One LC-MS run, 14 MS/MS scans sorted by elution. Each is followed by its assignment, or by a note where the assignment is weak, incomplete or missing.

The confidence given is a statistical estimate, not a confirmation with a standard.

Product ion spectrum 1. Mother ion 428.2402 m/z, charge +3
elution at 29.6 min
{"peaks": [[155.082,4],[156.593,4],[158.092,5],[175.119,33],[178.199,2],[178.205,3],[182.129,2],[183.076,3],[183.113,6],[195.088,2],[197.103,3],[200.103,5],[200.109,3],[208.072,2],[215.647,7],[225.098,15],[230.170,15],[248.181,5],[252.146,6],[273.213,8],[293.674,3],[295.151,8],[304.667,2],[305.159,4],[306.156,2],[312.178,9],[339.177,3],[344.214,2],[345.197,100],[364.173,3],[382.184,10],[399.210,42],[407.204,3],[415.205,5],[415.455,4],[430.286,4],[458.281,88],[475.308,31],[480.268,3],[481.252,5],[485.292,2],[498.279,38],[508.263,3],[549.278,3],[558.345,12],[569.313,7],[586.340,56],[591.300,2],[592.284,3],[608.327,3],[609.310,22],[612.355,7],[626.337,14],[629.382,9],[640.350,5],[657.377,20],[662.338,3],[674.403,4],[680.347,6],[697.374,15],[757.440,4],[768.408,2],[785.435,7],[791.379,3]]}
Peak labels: y1 175.119, y2 312.178, y2²⁺ 156.593, y3 399.210, y3²⁺ 200.109, y4 498.279, y5 626.337, y6 697.374, b1 345.197, b2 458.281, b3 586.340, b4 657.377, b5 785.435, y1-NH3 158.092, y2-NH3 295.151, y3-NH3 382.184, y4-H2O 480.268, y4-NH3 481.252, y5-H2O 608.327, y5-NH3 609.310, y5-H2O²⁺ 304.667, y5-NH3²⁺ 305.159, y6-NH3 680.347, b3-NH3 569.313, b4-NH3 640.350, b5-NH3 768.408, a2 430.286, a3 558.345, a4 629.382, a5 757.440, internal SH-CO 197.103, internal QA 200.103, internal SH 225.098, cleaved tag 230.170
Putative peptide: [TMT6plex]-N[Deamidated]LQAQVSHR [0.99]
Precursor mass error: -0.4 ppm
Bond coverage: 8 of 8
Order taken from the database: none

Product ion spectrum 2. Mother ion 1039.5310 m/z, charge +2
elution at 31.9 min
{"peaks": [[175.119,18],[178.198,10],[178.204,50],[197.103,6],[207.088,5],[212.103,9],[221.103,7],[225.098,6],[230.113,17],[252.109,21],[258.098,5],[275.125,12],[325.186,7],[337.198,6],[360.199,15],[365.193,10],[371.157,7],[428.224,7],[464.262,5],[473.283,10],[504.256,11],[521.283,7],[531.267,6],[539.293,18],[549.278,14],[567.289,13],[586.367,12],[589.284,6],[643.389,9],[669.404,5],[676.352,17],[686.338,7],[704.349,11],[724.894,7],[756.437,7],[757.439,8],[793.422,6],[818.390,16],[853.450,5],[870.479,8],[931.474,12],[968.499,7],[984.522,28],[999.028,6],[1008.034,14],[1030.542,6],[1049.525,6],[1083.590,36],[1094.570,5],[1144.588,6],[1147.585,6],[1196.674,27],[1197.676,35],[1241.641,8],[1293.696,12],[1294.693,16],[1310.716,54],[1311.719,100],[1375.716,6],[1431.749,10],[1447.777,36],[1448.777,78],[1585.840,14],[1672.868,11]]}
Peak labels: y1 175.119, y3 360.199, y4 473.283, y5 586.367, y10 1147.585, b3 230.113, b6 567.289, b7 704.349, b8 818.390, b9 931.474, b10 1030.542, b11 1144.588, y6-CH4SO 669.404, y7-CH4SO 756.437, y8-CH4SO 870.479, y9-CH4SO 984.522, y10-CH4SO 1083.590, y11-CH4SO 1196.674, y12-CH4SO 1310.716, y13-CH4SO 1447.777, b3-H2O 212.103, b4-H2O 325.186, b6-H2O 549.278, b7-H2O 686.338, a6 539.293, a7 676.352, y11-CH4SO isotope 1197.676
Putative peptide: GATLSHHNIVNNSM[Oxidation]LIGQR [0.99]
Precursor mass error: -0.6 ppm
Bond coverage: 11 of 18
Species: Mus musculus
Order taken from the database: G1-T3, L4-H6, N12-M14, G17-Q18

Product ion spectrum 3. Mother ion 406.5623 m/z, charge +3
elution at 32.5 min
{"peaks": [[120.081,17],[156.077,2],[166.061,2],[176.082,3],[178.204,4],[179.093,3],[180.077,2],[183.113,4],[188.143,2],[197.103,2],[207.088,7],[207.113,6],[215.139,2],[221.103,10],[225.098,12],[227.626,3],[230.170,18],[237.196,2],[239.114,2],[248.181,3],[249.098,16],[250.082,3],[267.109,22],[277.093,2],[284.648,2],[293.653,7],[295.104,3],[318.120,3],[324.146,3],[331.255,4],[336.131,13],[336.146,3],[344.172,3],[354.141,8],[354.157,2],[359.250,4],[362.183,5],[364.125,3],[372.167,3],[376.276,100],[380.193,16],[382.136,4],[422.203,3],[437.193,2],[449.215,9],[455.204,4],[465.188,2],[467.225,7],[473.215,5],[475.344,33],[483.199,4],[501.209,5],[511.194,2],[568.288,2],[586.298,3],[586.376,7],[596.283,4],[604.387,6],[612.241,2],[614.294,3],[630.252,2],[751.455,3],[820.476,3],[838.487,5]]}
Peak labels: y1 376.276, y2 475.344, y3 604.387, y4 751.455, y5 838.487, b3 380.193, b4 467.225, b5 614.294, y1-NH3 359.250, y3-H2O 586.376, y5-H2O 820.476, b3-H2O 362.183, b4-H2O 449.215, b5-H2O 596.283, a2 215.139, a5 586.298, internal HS-CO 197.103, internal HS-H2O 207.088, internal HS 225.098, internal EH-CO 239.114, internal EH-H2O 249.098, internal EH 267.109, internal EHS-H2O 336.131, internal EHS 354.141, internal HSF-H2O 354.157, internal HSF 372.167, internal EHSF 501.209, immonium F 120.081, cleaved tag 230.170
Putative peptide: IEHSFEVK[TMT6plex] [0.99]
Precursor mass error: -0.3 ppm
Bond coverage: 5 of 7
Order taken from the database: I1-H3

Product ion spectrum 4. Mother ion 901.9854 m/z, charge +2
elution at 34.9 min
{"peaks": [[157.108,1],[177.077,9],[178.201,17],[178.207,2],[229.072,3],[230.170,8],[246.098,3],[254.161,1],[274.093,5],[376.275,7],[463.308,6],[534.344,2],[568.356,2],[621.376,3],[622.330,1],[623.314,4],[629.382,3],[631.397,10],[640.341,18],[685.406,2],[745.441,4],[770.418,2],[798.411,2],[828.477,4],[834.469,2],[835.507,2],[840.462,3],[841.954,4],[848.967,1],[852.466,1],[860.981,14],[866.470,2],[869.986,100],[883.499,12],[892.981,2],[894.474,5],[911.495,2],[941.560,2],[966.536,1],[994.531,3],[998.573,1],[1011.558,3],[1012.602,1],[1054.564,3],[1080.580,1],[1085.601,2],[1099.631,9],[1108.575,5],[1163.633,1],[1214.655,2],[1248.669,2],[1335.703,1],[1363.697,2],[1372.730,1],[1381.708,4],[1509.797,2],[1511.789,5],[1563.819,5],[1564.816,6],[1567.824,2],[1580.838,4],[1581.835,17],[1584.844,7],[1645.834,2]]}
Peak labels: y1 376.275, y2 463.308, y3 534.344, y4 631.397, y5 745.441, y9 1163.633, b2 254.161, b6 640.341, b8 798.411, b9 911.495, y6-CH4SO 828.477, y7-CH4SO 941.560, y8-CH4SO 1012.602, y9-CH4SO 1099.631, y10-CH4SO 1214.655, y12-CH4SO 1372.730, b6-H2O 622.330, b6-NH3 623.314, b9-NH3 894.474, b10-CH4SO 994.531, b11-CH4SO 1108.575, b14-CH4SO 1363.697, a8 770.418, a9 883.499, prec-CH4SO²⁺ 869.986, prec-H2O²⁺ 892.981, cleaved tag 230.170
Putative peptide: RPISADSAIM[Oxidation]NPASK[TMT6plex] [0.99]
Precursor mass error: +0.2 ppm
Bond coverage: 9 of 14
Order taken from the database: R1-P2, I3-D6, S7-A8

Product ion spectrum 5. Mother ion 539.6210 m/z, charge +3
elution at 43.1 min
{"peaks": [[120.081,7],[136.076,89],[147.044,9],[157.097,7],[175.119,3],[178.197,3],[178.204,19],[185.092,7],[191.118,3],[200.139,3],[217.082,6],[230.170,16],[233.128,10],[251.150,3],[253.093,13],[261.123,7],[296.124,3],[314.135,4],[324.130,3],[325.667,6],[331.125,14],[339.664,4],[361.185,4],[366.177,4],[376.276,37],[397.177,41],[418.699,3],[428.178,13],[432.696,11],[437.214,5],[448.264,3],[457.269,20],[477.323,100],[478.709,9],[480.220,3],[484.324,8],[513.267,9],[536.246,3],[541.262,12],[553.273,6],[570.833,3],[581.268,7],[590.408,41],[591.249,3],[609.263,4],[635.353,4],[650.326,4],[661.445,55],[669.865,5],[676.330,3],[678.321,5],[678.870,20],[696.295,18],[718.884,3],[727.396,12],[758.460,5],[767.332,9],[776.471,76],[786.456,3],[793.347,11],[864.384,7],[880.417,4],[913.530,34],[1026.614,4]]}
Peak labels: y1 376.276, y2 477.323, y3 590.408, y4 661.445, y5 776.471, y6 913.530, y6²⁺ 457.269, y7 1026.614, y8²⁺ 570.833, y9²⁺ 635.353, y10²⁺ 678.870, y11²⁺ 727.396, b2 261.123, b8²⁺ 478.709, y5-H2O 758.460, y6-H2O²⁺ 448.264, y10-H2O²⁺ 669.865, y11-NH3²⁺ 718.884, a2 233.128, internal PS-CO 157.097, internal PS 185.092, internal SE 217.082, internal LH 251.150, internal HD 253.093, internal PSE-H2O 296.124, internal PSE 314.135, internal HDA 324.130, internal SEN 331.125, internal LHD 366.177, internal PSEN 428.178, internal LHDA 437.214, internal NLHD 480.220, internal PSENL 541.262, internal PSENLH 678.321, immonium Y 136.076, cleaved tag 230.170
Putative peptide: YPSENLHDAITK[TMT6plex] [0.99]
Precursor mass error: +0.2 ppm
Bond coverage: 11 of 11
Species: Mus musculus
Order taken from the database: none

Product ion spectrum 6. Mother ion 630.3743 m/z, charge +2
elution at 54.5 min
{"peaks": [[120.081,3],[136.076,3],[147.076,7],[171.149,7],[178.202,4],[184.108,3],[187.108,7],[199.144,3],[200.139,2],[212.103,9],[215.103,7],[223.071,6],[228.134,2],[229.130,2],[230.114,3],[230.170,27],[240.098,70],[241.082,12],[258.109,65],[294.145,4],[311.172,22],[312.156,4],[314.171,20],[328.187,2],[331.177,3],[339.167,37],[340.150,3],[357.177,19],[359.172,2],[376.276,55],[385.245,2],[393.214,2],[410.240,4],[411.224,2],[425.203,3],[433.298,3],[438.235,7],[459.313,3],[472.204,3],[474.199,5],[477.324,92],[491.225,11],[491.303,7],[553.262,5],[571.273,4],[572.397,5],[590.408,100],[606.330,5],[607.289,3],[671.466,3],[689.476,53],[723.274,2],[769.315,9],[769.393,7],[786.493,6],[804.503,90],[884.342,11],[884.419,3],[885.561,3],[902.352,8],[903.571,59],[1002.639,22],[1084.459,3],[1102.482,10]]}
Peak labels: y1 376.276, y2 477.324, y3 590.408, y4 689.476, y5 804.503, y6 903.571, y7 1002.639, b2 258.109, b3 357.177, b5 571.273, y2-H2O 459.313, y3-H2O 572.397, y4-H2O 671.466, y5-H2O 786.493, y6-H2O 885.561, b2-H2O 240.098, b2-NH3 241.082, b3-H2O 339.167, b3-NH3 340.150, b4-H2O 438.235, b5-H2O 553.262, a2 230.114, internal VV-CO 171.149, internal VD-CO 187.108, internal VV 199.144, internal QV-CO 200.139, internal VD 215.103, internal QV 228.134, internal VVD 314.171, internal DVL 328.187, cleaved tag 230.170
Putative peptide: EQVVDVLTK[TMT6plex] [0.99]
Precursor mass error: +0.4 ppm
Bond coverage: 7 of 8
Species: Mus musculus
Order taken from the database: E1-Q2

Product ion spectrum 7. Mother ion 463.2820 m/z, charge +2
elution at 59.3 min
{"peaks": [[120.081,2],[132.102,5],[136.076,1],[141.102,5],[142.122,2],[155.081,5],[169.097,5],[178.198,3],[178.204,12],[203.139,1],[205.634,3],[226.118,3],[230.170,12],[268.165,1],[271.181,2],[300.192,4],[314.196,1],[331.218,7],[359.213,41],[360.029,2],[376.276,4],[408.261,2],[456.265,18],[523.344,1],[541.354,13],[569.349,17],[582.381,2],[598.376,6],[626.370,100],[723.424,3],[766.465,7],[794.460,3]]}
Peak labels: y1 132.102, y2 203.139, y3 300.192, b1 359.213, b2 456.265, b3 569.349, b4 626.370, b5 723.424, b6 794.460, a1 331.218, a3 541.354, a4 598.376, a6 766.465, internal PA-CO 141.102, internal GP 155.081, internal PA 169.097, internal GPA 226.118, internal PLG 268.165, cleaved tag 230.170
Putative peptide: [TMT6plex]-EPLGPAL [0.99]
Precursor mass error: +1.2 ppm
Bond coverage: 6 of 6
Peptide ends: one end was not made by the enzyme
Order taken from the database: none

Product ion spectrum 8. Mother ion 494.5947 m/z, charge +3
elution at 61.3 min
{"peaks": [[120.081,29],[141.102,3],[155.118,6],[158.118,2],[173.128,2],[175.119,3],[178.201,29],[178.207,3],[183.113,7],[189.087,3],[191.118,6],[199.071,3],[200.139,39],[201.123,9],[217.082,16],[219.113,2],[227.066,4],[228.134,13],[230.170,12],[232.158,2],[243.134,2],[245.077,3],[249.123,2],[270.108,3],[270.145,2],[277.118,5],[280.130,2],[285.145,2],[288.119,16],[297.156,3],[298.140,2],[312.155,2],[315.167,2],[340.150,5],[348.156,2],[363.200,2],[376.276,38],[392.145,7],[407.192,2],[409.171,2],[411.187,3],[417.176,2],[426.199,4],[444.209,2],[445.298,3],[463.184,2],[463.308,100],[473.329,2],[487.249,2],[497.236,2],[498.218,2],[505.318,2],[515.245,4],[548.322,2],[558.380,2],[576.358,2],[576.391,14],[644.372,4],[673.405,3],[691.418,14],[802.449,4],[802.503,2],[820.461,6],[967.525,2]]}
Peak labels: y1 376.276, y2 463.308, y2²⁺ 232.158, y3 576.391, y4 691.418, y5 820.461, y6 967.525, b2 228.134, b3 315.167, b4 444.209, b5 515.245, y2-H2O 445.298, y3-H2O 558.380, y4-H2O 673.405, y5-H2O 802.449, b3-H2O 297.156, b3-NH3 298.140, b4-H2O 426.199, b5-H2O 497.236, b5-NH3 498.218, a2 200.139, a5 487.249, internal IS-CO 173.128, internal IS-H2O 183.113, internal SE-CO 189.087, internal AF-CO 191.118, internal SE-H2O 199.071, internal IS 201.123, internal SE 217.082, internal AF 219.113, internal ED-H2O 227.066, internal ED 245.077, internal FE-CO 249.123, internal SEA-H2O 270.108, internal FE 277.118, internal SEA 288.119, internal EAF 348.156, internal FED 392.145, internal AFED 463.184, immonium F 120.081, cleaved tag 230.170
Putative peptide: NISEAFEDLSK[TMT6plex] [0.99]
Precursor mass error: +0.7 ppm
Bond coverage: 9 of 10
Species: Mus musculus
Order taken from the database: N1-I2

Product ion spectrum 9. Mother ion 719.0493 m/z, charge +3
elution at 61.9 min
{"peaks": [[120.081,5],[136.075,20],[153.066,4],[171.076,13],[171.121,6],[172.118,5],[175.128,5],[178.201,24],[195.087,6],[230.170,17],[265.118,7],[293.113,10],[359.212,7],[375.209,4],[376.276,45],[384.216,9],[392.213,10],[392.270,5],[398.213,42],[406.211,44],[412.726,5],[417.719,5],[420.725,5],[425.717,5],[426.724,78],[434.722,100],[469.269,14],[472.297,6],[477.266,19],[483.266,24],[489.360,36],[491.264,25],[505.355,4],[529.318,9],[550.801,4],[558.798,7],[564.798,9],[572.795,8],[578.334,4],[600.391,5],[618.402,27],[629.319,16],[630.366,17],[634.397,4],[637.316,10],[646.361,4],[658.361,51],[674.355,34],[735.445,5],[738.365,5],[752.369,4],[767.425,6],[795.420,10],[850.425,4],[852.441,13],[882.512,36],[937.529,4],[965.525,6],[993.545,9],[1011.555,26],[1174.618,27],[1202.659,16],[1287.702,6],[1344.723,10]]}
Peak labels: y1 376.276, y2 489.360, y3 618.402, y5 882.512, y6 1011.555, y7 1174.618, y8 1287.702, y9 1344.723, b1 359.212, b2 472.297, b3 529.318, b4 658.361, b5²⁺ 406.211, b6²⁺ 434.722, b7²⁺ 491.264, b8²⁺ 572.795, b9²⁺ 637.316, y3-H2O 600.391, y6-H2O 993.545, b6-H2O 850.425, b6-H2O²⁺ 425.717, a4 630.366, internal YT 265.118, internal YE 293.113, immonium Y 136.075, cleaved tag 230.170
Putative peptide: [TMT6plex]-ELGEH[Oxidation]GLYEYTELK[TMT6plex] [0.60]; else none of these [0.40]

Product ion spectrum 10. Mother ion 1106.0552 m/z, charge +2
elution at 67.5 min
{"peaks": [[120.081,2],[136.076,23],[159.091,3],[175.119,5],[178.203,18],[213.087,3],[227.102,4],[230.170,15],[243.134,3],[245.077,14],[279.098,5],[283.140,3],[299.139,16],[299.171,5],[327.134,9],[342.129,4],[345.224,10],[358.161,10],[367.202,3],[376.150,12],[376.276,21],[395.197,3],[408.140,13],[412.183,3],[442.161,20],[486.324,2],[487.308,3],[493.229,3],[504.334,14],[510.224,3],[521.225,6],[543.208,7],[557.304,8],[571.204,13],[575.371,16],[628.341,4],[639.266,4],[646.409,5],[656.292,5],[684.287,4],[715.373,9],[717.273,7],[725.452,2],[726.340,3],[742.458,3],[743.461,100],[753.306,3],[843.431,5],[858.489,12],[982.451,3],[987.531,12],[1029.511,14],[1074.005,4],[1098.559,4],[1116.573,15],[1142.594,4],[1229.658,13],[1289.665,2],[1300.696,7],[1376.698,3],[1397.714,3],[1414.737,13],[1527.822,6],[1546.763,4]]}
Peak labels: y1 376.276, y2 504.334, y3 575.371, y4 646.409, y5 743.461, y6 858.489, y7 987.531, y8 1116.573, y9 1229.658, y10 1300.696, y11 1414.737, y12 1527.822, b2 327.134, b3 442.161, b4 571.204, b5 684.287, b8 982.451, y2-H2O 486.324, y2-NH3 487.308, y8-H2O 1098.559, y11-NH3 1397.714, a2 299.139, a4 543.208, a5 656.292, internal DP 213.087, internal EI 243.134, internal DE 245.077, internal YD 279.098, internal INA 299.171, internal EDP 342.129, internal DEI 358.161, internal YDE 408.140, internal YDEI 521.225, immonium Y 136.076, cleaved tag 230.170
Putative peptide: YYDEIINALEEDPAAQK[TMT6plex] [0.99]
Precursor mass error: +0.6 ppm
Bond coverage: 15 of 16
Order taken from the database: none

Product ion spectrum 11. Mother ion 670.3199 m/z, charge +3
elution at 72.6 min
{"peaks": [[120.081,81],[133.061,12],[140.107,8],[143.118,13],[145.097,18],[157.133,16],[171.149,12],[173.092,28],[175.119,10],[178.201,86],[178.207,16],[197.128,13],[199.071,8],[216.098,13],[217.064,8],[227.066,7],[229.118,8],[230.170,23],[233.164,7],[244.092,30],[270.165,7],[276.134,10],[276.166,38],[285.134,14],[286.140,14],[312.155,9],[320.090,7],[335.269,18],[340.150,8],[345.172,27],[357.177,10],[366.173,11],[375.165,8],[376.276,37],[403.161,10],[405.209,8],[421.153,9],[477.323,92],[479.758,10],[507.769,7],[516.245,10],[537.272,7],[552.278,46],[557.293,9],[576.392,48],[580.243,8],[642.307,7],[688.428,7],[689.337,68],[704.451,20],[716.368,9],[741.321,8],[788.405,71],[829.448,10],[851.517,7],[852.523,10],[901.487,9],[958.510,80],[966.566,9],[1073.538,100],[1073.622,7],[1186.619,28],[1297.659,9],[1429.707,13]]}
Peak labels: -
Putative peptide: none found

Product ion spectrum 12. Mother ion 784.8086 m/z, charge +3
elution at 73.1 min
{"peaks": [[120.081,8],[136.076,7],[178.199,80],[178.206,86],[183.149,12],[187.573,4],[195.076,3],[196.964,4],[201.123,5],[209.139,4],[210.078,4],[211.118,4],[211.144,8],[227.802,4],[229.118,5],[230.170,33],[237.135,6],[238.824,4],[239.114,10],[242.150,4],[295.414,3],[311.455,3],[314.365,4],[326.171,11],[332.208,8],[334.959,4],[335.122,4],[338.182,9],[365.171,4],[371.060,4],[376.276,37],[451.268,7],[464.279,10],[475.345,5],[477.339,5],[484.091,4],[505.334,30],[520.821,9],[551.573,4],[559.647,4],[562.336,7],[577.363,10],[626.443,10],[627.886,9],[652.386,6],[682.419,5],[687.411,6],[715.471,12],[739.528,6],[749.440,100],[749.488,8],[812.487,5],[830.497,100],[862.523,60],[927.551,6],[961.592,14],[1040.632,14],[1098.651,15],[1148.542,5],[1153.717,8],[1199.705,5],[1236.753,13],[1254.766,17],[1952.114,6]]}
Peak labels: y1 376.276, y3 652.386, y4 749.440, y5 862.523, y6 961.592, y7 1098.651, y8 1199.705, b2 505.334, b4 715.471, b5 830.497, b6 927.551, b6²⁺ 464.279, b7 1040.632, b7²⁺ 520.821, b8 1153.717, b8²⁺ 577.363, b9 1254.766, b9²⁺ 627.886, b5-H2O 812.487, b9-H2O 1236.753, b10-H2O²⁺ 687.411, a2 477.339, internal PL-CO 183.149, internal LD-CO 201.123, internal HV-CO 209.139, internal TH-CO 211.118, internal PL 211.144, internal LD 229.118, internal HV 237.135, internal TH 239.114, internal PLD 326.171, internal THV 338.182, internal ITHV 451.268, internal PLITH 562.336, immonium F 120.081, cleaved tag 230.170
Putative peptide: K[TMT6plex]FPLDPLITHVLPFEK[TMT6plex] [0.80]; else [TMT6plex]-KFPLDPLITHVLPFEK[TMT6plex] [0.20]
The peaks do not settle the modification site.
Species: Mus musculus

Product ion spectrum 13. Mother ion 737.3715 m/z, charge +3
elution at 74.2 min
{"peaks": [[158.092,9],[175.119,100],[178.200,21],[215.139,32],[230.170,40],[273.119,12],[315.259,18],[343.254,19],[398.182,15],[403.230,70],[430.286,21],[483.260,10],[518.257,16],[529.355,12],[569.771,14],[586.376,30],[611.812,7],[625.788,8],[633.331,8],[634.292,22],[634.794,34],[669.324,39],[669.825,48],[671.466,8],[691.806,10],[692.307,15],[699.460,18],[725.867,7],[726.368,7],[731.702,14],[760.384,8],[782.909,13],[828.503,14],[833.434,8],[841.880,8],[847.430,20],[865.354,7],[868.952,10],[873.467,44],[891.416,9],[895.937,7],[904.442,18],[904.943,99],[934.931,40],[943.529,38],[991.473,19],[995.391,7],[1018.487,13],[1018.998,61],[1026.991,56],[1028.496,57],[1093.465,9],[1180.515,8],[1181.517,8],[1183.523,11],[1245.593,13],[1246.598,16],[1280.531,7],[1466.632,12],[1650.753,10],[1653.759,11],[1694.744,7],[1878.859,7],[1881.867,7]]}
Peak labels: y1 175.119, y3 403.230, y4 518.257, y6 760.384, y7 873.467, y10²⁺ 634.292, y11²⁺ 691.806, b1 343.254, b2 430.286, b3 529.355, b4 586.376, b5 699.460, b6 828.503, b7 943.529, y1-NH3 158.092, y2-NH3 273.119, a1 315.259, a5 671.466, prec-NH3³⁺ 731.702, cleaved tag 230.170, y10²⁺ isotope 634.794, y11²⁺ isotope 692.307
Putative peptide: [TMT6plex]-LSVGLEDEQDLLEDLDR plus a sodium ion in place of a proton (+21.982 Da), site not determined [0.90]
Species: Mus musculus

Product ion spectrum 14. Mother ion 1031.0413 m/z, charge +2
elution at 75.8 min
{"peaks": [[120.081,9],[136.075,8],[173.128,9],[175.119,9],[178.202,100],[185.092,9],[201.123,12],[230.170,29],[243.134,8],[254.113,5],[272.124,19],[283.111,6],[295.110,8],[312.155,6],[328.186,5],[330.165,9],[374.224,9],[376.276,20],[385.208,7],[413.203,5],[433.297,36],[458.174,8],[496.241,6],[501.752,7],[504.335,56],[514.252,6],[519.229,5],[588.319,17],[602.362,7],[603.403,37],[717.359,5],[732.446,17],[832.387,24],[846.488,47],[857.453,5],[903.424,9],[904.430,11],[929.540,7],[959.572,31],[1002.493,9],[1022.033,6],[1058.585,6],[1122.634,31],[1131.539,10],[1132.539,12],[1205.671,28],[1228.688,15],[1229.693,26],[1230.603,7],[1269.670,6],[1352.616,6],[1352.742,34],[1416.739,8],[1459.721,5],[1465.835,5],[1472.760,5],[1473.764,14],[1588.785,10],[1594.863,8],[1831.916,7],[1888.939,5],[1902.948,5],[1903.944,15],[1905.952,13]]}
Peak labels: y1 175.119, y5 602.362, y8 929.540, y9 1058.585, y11 1228.688, y13 1472.760, b2 374.224, b4 588.319, b5 717.359, b6 832.387, b7 903.424, b8 1002.493, b9 1131.539, b10 1230.603, prec-NH3²⁺ 1022.033, cleaved tag 230.170, b7 isotope 904.430, b9 isotope 1132.539, y11 isotope 1229.693, y13 isotope 1473.764
Putative peptide: [TMT6plex]-GSVDEDAVEVVELLNSR via the M+1 peak [0.99]
Bond coverage: 10 of 16
Species: Mus musculus
Order taken from the database: G1-S2, V3-D4, V11-E12, L13-S16

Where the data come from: This sample is of Mus musculus origin. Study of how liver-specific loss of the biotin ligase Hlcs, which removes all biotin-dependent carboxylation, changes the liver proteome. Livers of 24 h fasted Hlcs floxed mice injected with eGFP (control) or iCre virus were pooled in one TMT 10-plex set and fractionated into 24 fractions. Sample details: run type: fraction series; material: liver; genotype: Hlcs floxed; time: 24 h fasted; tmt mix: eGFP-injected control and iCre-injected Hlcs liver knockout; fraction: 21. The enzyme used for digestion was trypsin. Which instrument and fragmentation? Orbitrap Fusion Lumos and HCD.